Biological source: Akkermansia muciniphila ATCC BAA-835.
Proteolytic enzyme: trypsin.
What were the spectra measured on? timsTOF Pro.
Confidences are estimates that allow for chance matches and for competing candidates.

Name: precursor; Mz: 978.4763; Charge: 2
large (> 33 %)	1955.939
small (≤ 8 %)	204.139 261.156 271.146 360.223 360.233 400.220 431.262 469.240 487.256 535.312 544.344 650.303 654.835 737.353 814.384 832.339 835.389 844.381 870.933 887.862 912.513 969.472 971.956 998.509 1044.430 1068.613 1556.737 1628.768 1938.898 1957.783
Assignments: y3 +GGK at 261.156, y4 +V at 360.223, y5 +A at 431.262, y6 +I at 544.344, y10 at 912.513, y11 +R at 1068.613, y15 at 1556.737, y16^2+ +A at 814.384, y17^2+ +I at 870.933, b4 at 400.220, b5 +S at 487.256, b6 +Y at 650.303, b7 +S at 737.353, b9 +C[Trioxidation]R at 1044.430, b5-H2O at 469.240, p-H2O^2+ at 969.472, p at 1955.939
Peptide candidates:
1. TNIASYSC[Trioxidation]RPGDVIAVGGK | 0.90
Elemental formula: C81H134N24O30S | Cleavages seen: 12 of 18 | Protein: Small ribosomal subunit protein uS4 (rpsD, B2UNG3) | Organism: Akkermansia muciniphila | Observed mass: 1954.938 Da